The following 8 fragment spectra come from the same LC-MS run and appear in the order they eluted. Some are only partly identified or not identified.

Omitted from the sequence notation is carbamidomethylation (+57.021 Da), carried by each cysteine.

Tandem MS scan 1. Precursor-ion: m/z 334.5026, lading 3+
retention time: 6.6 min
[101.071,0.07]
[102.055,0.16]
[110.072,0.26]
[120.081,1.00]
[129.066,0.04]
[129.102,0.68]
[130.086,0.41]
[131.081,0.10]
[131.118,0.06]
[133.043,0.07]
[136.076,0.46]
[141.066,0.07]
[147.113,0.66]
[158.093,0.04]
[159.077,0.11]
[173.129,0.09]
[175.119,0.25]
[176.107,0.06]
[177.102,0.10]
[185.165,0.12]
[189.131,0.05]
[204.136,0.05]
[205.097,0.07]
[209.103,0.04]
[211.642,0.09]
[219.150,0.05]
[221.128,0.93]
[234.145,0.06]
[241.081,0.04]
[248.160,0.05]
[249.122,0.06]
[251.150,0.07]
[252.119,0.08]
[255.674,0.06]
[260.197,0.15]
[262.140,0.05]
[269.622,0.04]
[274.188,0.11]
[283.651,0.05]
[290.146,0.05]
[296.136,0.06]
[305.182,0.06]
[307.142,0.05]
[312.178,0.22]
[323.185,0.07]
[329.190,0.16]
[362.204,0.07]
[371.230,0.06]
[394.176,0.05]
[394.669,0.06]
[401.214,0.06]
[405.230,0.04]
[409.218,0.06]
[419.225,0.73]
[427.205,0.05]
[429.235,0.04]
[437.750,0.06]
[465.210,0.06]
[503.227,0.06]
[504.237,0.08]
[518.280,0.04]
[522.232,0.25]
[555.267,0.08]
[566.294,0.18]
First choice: VIGECHASK at M+1 - 95%
Molecular formula: C41H69N13O14S
Share of listed intensity explained: 27%
Identified fragments:
147.113  y1
234.145  y2
305.182  y3
394.669  y7++
129.102  y1-H2O
130.086  y1-NH3
185.165  a2
102.055  immonium E
110.072  immonium H
133.043  immonium C(cam)

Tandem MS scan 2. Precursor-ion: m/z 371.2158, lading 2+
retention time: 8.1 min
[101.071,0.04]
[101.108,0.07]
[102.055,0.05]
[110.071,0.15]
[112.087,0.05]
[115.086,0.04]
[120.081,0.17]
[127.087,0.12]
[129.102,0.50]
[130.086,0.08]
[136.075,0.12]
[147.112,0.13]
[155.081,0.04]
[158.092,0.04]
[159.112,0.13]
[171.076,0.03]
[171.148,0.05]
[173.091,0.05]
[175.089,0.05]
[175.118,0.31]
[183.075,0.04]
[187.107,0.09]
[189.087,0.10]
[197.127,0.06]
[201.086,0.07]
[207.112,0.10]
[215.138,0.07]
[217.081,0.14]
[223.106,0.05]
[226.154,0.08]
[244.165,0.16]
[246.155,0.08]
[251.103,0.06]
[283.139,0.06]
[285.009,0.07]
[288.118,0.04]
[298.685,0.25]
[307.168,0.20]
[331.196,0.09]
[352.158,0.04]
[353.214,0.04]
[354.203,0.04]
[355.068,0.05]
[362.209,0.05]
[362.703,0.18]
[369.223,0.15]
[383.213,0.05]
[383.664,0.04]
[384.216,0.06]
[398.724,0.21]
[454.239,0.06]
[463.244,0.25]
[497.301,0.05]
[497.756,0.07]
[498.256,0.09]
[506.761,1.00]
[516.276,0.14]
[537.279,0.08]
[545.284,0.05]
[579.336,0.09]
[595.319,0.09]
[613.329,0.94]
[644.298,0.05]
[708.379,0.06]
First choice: KPGQSPK - 65%; else KPGPQSK - 5%
Identified fragments (best match):
147.112  y1
244.165  y2
331.196  y3
516.276  y5
613.329  y6
307.168  y6++
226.154  b2
595.319  b6
129.102  y1-H2O
130.086  y1-NH3
101.108  a1
362.209  precursor-H2O++
362.703  precursor-NH3++
283.139  internal PGQ
101.071  immonium Q

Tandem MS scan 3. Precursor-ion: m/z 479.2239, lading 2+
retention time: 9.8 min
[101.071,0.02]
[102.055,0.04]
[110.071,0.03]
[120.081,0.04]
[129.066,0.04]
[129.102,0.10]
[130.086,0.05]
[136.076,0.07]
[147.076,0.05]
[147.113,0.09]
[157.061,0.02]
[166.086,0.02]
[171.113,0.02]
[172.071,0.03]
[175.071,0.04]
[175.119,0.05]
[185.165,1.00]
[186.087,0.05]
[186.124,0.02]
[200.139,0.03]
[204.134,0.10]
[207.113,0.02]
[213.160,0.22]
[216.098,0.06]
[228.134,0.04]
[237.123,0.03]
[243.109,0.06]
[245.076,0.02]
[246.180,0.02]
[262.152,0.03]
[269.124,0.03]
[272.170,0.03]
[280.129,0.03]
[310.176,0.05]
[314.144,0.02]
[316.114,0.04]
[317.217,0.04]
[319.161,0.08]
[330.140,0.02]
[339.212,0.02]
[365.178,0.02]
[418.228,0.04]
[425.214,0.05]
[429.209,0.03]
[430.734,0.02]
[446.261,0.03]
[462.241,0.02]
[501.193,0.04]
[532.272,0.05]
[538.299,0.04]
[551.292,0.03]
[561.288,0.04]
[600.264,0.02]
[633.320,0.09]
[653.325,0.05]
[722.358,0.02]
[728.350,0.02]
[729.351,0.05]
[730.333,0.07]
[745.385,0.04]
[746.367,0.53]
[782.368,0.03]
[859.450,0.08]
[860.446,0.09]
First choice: SSEDIYSR at M+1 - 90%
Molecular formula: C39H61N11O17
Share of listed intensity explained: 11%
Identified fragments:
175.119  y1
262.152  y2
425.214  y3
538.299  y4
653.325  y5
782.368  y6
175.071  b2
157.061  b2-H2O
147.076  a2
102.055  immonium E
136.076  immonium Y

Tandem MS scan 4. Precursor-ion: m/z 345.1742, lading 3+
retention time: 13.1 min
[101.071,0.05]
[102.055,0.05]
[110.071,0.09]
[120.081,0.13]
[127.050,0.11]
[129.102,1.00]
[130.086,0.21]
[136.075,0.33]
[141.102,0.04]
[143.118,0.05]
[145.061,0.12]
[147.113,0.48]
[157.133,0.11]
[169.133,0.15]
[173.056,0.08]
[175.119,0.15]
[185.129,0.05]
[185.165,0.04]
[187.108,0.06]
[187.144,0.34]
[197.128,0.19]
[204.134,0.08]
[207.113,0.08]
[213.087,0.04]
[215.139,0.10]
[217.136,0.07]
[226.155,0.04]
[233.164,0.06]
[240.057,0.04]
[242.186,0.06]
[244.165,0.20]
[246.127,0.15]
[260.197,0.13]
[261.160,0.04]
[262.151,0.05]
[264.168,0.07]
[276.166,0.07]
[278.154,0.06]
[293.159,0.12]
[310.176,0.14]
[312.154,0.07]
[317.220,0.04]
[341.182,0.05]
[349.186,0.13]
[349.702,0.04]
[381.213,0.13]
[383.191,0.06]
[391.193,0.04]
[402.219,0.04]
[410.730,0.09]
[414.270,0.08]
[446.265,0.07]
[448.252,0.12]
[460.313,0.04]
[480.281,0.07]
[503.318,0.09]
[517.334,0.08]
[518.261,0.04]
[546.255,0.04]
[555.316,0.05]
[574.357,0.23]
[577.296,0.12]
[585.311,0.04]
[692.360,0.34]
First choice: GDYLHVSSR - 98%
Molecular formula: C44H68N14O15
Share of listed intensity explained: 17%
Identified fragments:
175.119  y1
262.151  y2
349.186  y3
448.252  y4
585.311  y5
293.159  y5++
349.702  y6++
173.056  b2
145.061  a2
110.071  immonium H
136.075  immonium Y

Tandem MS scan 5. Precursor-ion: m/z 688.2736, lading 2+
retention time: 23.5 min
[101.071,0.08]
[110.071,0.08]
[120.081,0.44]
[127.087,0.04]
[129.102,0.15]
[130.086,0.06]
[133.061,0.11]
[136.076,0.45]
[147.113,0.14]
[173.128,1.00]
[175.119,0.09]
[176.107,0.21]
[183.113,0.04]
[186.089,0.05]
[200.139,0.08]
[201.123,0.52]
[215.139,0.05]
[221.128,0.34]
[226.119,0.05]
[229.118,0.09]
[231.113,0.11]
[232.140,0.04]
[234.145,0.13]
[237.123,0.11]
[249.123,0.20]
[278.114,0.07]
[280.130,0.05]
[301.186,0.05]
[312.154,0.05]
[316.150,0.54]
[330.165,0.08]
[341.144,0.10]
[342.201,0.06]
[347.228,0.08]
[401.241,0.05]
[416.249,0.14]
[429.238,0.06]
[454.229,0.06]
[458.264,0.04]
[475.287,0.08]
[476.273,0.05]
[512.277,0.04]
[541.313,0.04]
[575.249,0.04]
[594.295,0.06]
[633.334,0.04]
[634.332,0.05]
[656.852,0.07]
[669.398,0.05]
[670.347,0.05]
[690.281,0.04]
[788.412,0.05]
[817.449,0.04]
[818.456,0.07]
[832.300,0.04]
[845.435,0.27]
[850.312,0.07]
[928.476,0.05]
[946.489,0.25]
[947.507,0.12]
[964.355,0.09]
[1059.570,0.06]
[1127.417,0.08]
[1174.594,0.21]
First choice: FTYNCDGHTFN - 95%
Molecular formula: C60H78N16O20S
Share of listed intensity explained: 26%
Identified fragments:
133.061  y1
280.130  y2
690.281  y6
850.312  y7
964.355  y8
1127.417  y9
249.123  b2
832.300  y7-H2O
231.113  b2-H2O
221.128  a2
110.071  immonium H
120.081  immonium F
136.076  immonium Y

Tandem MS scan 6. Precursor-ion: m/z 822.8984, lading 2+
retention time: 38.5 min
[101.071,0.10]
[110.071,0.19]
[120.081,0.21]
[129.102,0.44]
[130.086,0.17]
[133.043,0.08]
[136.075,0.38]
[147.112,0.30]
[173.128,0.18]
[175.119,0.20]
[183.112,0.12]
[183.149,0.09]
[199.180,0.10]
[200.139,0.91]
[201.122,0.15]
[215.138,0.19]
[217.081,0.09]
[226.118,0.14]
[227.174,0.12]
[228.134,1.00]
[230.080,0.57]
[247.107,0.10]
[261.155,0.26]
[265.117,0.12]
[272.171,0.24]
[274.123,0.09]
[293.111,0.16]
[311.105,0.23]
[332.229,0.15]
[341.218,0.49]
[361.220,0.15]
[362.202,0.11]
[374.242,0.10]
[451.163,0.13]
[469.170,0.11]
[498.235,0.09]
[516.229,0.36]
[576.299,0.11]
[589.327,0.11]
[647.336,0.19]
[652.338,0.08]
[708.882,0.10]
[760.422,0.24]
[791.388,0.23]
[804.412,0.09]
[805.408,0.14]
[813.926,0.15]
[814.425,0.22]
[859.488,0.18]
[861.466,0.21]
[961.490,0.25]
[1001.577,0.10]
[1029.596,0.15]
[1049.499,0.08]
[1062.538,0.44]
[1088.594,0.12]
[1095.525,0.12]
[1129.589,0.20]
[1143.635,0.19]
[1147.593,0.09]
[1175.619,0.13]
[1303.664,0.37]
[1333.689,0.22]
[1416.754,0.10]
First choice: YM[Oxidation]GTITGISDLDSVR at M+1 - 99%
Molecular formula: C69H114N18O26S
Share of listed intensity explained: 20%
Identified fragments:
175.119  y1
361.220  y3
589.327  y5
791.388  y7
961.490  y9
1062.538  y10
1175.619  y11
1333.689  y13
311.105  b2
469.170  b4
247.107  b2-CH4SO
451.163  b4-H2O
136.075  immonium Y

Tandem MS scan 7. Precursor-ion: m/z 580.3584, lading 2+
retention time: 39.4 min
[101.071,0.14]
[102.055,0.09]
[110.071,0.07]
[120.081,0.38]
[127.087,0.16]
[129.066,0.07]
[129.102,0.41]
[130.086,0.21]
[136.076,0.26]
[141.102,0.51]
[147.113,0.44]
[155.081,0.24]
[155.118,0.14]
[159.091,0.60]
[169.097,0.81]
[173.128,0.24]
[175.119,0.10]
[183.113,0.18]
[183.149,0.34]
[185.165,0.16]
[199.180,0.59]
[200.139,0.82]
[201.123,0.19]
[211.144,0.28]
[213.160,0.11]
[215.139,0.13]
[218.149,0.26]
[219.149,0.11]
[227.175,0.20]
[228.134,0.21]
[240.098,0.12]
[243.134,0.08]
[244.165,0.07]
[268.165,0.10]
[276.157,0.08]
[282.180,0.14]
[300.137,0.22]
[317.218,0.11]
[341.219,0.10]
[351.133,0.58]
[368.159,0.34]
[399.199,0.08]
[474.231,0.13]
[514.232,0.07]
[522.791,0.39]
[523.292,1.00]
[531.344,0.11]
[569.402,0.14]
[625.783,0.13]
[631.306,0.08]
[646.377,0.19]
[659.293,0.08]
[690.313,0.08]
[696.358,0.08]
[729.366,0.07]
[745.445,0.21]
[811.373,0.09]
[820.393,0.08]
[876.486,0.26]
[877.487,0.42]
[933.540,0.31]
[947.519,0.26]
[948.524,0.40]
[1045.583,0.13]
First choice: ILSNYPVILK - 45%
Identified fragments:
147.113  y1
569.402  y5
933.540  y8
227.175  b2
129.102  y1-H2O
130.086  y1-NH3
199.180  a2
136.076  immonium Y

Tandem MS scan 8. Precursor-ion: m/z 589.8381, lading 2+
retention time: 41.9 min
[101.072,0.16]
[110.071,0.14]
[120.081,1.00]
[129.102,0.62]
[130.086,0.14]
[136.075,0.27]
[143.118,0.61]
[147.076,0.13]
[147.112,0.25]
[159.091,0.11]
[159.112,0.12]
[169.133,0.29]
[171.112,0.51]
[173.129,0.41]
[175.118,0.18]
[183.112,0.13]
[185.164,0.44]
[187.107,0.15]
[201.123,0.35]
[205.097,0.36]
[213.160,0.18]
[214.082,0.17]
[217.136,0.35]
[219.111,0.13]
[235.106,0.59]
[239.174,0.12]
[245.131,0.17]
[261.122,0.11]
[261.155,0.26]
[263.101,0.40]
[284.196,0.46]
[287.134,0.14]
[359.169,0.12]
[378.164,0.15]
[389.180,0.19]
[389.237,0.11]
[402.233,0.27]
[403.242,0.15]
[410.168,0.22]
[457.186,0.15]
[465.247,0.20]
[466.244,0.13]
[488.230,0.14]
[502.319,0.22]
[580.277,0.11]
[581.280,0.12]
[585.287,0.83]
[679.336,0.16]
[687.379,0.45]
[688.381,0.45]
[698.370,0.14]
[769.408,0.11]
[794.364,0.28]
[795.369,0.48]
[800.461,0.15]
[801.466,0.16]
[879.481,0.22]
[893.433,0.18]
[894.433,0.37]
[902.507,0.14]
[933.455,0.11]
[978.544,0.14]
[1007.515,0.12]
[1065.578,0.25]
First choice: ISVDYVLIEK - 90%
Molecular formula: C55H91N11O17
Share of listed intensity explained: 19%
Identified fragments:
147.112  y1
389.237  y3
502.319  y4
879.481  y7
978.544  y8
1065.578  y9
201.123  b2
129.102  y1-H2O
130.086  y1-NH3
183.112  b2-H2O
173.129  a2
136.075  immonium Y

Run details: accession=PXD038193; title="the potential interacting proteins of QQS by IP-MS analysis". The origin of the sample is Arabidopsis thaliana. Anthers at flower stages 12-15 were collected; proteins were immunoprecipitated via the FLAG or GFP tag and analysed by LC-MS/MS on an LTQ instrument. Sample details: material: anthers; time: flower stage 12-15; genotype: QQS overexpression (35S:QQS-Flag); extract: anti-FLAG immunoprecipitation. Enzyme used for proteolysis: trypsin. Acquisition details: instrument LTQ, fragmentation HCD.